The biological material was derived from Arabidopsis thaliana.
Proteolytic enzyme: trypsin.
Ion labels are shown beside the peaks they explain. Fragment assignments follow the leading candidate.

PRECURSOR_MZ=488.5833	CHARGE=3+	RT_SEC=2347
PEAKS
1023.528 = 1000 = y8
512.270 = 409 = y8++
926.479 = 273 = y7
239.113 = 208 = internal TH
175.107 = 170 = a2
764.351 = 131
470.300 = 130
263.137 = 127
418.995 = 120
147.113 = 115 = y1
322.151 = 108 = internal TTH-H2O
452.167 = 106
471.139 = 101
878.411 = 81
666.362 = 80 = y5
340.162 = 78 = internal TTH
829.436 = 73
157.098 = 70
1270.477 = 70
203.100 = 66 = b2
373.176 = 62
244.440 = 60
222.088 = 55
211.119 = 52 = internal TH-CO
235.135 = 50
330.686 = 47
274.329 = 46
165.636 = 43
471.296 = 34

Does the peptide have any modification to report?
Modifications to report: none.

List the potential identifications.
TTTHPPYFQMIK, probability 99%

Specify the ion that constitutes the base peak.
m/z 1023.528: y8, the last 8 residues (PPYFQMIK), charge 1+.

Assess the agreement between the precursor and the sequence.
With a calculated m/z of 488.5832, the error comes to +0.1 ppm.

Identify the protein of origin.
(thale cress) hypothetical protein (At2g18050, A0A178VX64), residues 21 to 32; it is shared, with other genes numbering 1.

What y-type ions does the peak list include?
y1, y5, y7 and y8.